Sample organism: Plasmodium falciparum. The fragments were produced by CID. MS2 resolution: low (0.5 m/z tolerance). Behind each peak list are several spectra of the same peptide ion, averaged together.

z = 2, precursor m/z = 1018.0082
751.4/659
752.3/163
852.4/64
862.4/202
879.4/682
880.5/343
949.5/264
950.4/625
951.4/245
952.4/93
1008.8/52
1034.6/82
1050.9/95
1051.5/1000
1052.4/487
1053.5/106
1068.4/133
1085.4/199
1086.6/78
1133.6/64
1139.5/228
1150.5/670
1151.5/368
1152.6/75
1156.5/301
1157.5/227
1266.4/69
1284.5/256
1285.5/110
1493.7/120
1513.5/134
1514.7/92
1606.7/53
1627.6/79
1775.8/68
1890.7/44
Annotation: 751.4: y6 | 879.4: y7 | 950.4: y8 | 1051.5: y9 | 1150.5: y10 | 1085.4: b10 | 1156.5: b11 | 1284.5: b12 | 1513.5: b14 | 1627.6: b15 | 862.4: y7-NH3 | 1034.6: y9-NH3 | 1133.6: y10-NH3 | 1068.4: b10-NH3 | 1139.5: b11-NH3 | 1266.4: b12-H2O | 1008.8: precursor-H2O++ | 752.3: y6 M+1 | 880.5: y7 M+1 | 951.4: y8 M+1 | 1052.4: y9 M+1 | 1086.6: b10 M+1 | 1151.5: y10 M+1 | 1157.5: b11 M+1 | 1285.5: b12 M+1
Matches:
- DNVTLDNIVTAQTQNFNK: 0.90
PTMs: none
Chemical formula: C86H139N25O32
Explained intensity: 87%